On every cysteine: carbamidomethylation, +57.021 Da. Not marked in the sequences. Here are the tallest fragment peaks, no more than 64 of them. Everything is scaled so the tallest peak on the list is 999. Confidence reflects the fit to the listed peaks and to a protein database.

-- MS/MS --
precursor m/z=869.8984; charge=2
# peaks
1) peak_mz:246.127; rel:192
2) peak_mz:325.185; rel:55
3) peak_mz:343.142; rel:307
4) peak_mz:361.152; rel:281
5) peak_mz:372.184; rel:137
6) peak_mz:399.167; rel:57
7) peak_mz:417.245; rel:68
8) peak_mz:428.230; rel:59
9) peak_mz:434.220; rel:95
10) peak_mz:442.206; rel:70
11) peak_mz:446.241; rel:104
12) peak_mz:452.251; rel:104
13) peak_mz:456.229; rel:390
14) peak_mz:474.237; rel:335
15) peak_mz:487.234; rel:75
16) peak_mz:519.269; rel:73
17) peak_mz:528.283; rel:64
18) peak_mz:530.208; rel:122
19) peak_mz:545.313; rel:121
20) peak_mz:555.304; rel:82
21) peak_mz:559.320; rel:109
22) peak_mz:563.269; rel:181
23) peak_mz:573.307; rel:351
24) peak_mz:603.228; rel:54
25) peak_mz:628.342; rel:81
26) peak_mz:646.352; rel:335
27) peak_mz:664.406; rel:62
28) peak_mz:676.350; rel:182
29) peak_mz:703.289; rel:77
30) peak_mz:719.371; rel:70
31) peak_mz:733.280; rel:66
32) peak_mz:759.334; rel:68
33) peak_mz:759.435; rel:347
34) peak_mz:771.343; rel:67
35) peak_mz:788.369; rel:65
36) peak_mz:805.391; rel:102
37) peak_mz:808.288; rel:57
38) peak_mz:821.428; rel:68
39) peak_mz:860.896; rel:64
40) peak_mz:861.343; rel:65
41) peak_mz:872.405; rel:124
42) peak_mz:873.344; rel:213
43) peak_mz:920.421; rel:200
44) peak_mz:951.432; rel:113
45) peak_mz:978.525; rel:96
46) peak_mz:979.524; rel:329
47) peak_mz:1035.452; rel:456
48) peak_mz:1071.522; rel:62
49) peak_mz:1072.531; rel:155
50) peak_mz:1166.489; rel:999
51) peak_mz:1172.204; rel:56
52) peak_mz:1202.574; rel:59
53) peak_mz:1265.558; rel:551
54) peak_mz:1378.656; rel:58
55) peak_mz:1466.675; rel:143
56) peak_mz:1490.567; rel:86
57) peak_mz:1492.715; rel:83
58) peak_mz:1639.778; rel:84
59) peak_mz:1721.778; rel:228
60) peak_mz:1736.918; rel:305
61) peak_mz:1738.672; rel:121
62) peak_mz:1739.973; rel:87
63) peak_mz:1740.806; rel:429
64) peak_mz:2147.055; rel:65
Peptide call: CLSLVMDDEIESEAK
How sure: near certain
Competing matches: none
Modifications: only the fixed ones
Error: +1.2 ppm
Cleavages seen: 9 of 14
Source protein: Nexilin (NEXN, Q0ZGT2)
Residues: 224-238
Order taken from the database: C1-S3, S12-K15
Marked peaks:
434.220,y_4
563.269,y_5
676.350,y_6
805.391,y_7
920.421,y_8
1035.452,y_9
1166.489,y_10
1265.558,y_11
1378.656,y_12
361.152,b_3
474.237,b_4
573.307,b_5
788.369,y_7-NH3
343.142,b_3-H2O
456.229,b_4-H2O
555.304,b_5-H2O
246.127,a_2
446.241,a_4
545.313,a_5
860.896,parent-H2O^2

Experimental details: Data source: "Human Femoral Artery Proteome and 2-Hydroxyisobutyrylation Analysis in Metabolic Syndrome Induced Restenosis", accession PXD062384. The sample material stems from Homo sapiens. Tissue ground in liquid nitrogen, lysed in Triton X-100 buffer with protease inhibitors, acetone precipitated, trypsin digested, reduced and alkylated, desalted on Strata X SPE; Khib peptide enrichment for the modification analysis; timsTOF Pro LC-MS/MS. Proteins were cut into peptides with trypsin. MS used: timsTOF Pro. Fragment m/z values are singly charged equivalents where a charge could be assigned, and as recorded otherwise.